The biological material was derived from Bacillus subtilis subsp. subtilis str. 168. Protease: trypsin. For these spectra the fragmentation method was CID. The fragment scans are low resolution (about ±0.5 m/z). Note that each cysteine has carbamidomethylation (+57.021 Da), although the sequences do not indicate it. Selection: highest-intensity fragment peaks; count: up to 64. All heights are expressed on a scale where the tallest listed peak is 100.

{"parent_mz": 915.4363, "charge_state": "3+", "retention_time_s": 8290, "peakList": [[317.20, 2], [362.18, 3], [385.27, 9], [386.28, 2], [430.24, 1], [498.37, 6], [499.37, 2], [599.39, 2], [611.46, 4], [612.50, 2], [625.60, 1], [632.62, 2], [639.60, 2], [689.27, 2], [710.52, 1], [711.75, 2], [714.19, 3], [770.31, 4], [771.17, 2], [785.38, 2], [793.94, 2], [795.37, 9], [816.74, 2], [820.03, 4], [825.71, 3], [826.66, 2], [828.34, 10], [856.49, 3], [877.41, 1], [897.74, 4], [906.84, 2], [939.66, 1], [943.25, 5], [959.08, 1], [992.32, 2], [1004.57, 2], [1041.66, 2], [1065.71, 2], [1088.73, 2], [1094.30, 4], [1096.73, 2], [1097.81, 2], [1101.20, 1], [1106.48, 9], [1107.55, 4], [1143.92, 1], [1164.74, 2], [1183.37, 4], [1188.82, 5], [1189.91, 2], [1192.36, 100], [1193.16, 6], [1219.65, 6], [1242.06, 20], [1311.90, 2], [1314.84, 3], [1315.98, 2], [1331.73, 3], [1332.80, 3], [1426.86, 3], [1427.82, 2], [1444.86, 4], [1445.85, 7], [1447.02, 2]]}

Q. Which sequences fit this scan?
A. VYVPVGFVADHLEVLYDNDYECK
Confidence: near certain, 99%

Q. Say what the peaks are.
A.
362.18 → b3
599.39 → y4
795.37 → y20+++
820.03 → b15++
828.34 → y6
943.25 → y7
1065.71 → y17++
1094.30 → y18++
1106.48 → y8
1107.55 → y8 isotope
1192.36 → y20++
1242.06 → y21++
1426.86 → b13
1427.82 → b13 isotope

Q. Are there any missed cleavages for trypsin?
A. No missed sites.

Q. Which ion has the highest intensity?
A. Peak at m/z 1192.36, assigned y20++: the last 20 residues (PVGFVADHLEVLYDNDYECK), charge 2+.